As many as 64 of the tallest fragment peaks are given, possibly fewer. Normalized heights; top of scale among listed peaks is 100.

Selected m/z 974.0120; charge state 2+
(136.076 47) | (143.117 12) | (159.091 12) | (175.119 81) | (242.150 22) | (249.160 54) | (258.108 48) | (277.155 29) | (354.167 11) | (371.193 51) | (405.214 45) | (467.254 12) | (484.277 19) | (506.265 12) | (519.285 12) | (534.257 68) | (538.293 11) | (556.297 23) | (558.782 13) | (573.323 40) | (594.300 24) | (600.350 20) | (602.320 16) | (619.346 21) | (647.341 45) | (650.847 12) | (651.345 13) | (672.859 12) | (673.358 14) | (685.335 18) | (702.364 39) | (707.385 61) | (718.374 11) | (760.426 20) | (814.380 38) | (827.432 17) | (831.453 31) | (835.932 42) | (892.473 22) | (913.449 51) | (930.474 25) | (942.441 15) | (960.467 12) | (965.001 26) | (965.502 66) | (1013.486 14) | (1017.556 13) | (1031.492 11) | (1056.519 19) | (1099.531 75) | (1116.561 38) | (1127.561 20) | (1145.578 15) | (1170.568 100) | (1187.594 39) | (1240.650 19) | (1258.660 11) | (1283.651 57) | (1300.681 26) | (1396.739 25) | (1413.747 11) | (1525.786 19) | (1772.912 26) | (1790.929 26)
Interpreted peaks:
mz,ion
175.12,y1
573.32,y4
702.36,y5
930.47,y7
1116.56,y8
558.78,y8(2+)
1187.59,y9
594.30,y9(2+)
1300.68,y10
650.85,y10(2+)
1413.75,y11
707.39,y11(2+)
835.93,y13(2+)
892.47,y14(2+)
277.16,b2
405.21,b3
534.26,b4
647.34,b5
760.43,b6
831.45,b7
1772.91,b14
556.30,y4-17
685.34,y5-17
814.38,y6-17
913.45,y7-17
1099.53,y8-17
1170.57,y9-17
1283.65,y10-17
1396.74,y11-17
1525.79,y12-17
827.43,y13-17(2+)
249.16,a2
506.27,a4
619.35,a5
965.00,parent-18(2+)
965.50,parent-17(2+)
242.15,int LQ
258.11,int QE
371.19,int LQE
484.28,int LQEL
136.08,imm(Y)
159.09,imm(W)
651.35,y10(2+) iso1
What it could be:
1) YLQELLAWVEENQRR, probability 0.99
Chemical formula: C87H135N25O26; Calculated mass: 1946.0010 Da; Matched intensity: 83%; Bonds covered: 11 of 14; Neutral mass: 1946.009 Da; Order not shown by the fragments: V9-E10, N12-R14

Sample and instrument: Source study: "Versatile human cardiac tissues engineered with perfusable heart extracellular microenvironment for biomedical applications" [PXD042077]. The sample analysed here came from Sus scrofa domesticus. Conditions of this sample: material: decellularized heart extracellular matrix hydrogel. enzyme=trypsin. Instrument: Q Exactive HF; fragmentation: HCD.